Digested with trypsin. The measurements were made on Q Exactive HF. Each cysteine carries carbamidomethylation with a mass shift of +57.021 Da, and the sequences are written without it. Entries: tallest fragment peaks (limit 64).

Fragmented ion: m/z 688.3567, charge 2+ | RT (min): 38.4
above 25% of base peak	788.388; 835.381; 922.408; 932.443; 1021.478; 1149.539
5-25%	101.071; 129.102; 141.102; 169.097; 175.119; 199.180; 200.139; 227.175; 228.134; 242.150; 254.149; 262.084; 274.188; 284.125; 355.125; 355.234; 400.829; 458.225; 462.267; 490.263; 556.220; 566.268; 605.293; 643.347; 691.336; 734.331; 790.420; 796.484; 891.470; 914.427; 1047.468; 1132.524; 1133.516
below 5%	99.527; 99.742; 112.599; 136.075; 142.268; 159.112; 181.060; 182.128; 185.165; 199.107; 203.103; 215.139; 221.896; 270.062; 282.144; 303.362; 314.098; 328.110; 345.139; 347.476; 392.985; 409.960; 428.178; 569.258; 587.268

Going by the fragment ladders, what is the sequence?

Taking the precursor at m/z 688.3567 with its charge of 2+, we get a neutral mass of 1374.699 Da.

Start at 19.018 (water plus a proton) and follow the y series from the C-terminus:
y1 175.119: +156.101 = R
y2 274.188: +99.069 = V
y4 490.263: +216.075 = a gap that may be D + T, or E + S (this step gives no order)
y5 605.293: +115.030 = D
y6 734.331: +129.038 = E
y7 835.381: +101.050 = T
y8 922.408: +87.027 = S
y9 1021.478: +99.070 = V
y10 1149.539: +128.061 = Q
The gap from the last y ion to the whole peptide (MH+) is 226.17, which corresponds to maybe L/I + L/I

Stepping through the b ions from the N-terminus, beginning from a proton (1.007):
b2 227.175: +226.168 = maybe L/I + L/I
b3 355.234: +128.059 = Q

Sequence with mass gaps: {226.168}QVSTED{216.075}VR.

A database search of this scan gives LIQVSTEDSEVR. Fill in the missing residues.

The gap of 226.168 is LI, calculated 226.168.
The gap of 216.075 is SE, calculated 216.075.
The peptide's calculated mass is 1374.699 Da.

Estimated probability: 99%
Fragment annotation: 101.071 immonium Q, 175.119 y1, 199.180 a2, 200.139 internal QV-CO, 227.175 b2, 228.134 internal QV, 242.150 internal IQ, 274.188 y2, 355.234 b3, 490.263 y4, 566.268 y10-H2O(2+), 605.293 y5, 734.331 y6, 835.381 y7, 922.408 y8, 1021.478 y9, 1149.539 y10